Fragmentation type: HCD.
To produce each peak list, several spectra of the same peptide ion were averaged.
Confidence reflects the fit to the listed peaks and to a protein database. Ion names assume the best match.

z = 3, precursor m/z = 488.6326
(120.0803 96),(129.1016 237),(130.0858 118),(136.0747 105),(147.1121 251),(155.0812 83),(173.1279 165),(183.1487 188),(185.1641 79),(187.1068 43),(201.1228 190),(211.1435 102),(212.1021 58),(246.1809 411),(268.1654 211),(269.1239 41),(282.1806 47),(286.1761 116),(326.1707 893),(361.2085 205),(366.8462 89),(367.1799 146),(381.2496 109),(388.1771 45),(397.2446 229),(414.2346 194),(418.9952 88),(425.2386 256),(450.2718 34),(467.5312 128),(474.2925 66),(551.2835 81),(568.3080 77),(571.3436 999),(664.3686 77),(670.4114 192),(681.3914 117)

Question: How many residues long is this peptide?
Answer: 14 amino acid residues.

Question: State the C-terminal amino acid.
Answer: Lysine, written K.

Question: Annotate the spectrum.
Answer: 571.3436 y5, 326.1707 internal-PLD, 246.1809 y2, 425.2386 internal-VPLD, 147.1121 y1, 129.1016 y1-H2O, 268.1654 internal-PGL, 361.2085 y3, 414.2346 b4, 670.4114 y6, 201.1228 b2, 183.1487 internal-PL-CO, 173.1279 a2, 130.0858 y1-NH3, 681.3914 b7, 286.1761 y5 2+, 381.2496 internal-PGLL, 211.1435 internal-PL, 155.0812 internal-PG, 551.2835 b6-NH3, 568.3080 b6, 664.3686 b7-NH3, 474.2925 y4, 212.1021 internal-NP, 282.1806 b3-H2O, 269.1239 internal-NPG

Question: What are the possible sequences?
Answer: VTVNPGLLVPLDVK, 99%

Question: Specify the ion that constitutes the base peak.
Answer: mz=571.3436; ion=y5; description=the last 5 residues (PLDVK), charge 1+

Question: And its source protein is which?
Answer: Keratin, type II cytoskeletal 80 (KRT80, Q6KB66), residues 58 to 71.

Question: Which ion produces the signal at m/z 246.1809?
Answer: Assignment for m/z 246.1809: y2, i.e. the last 2 residues (VK), charge 1+.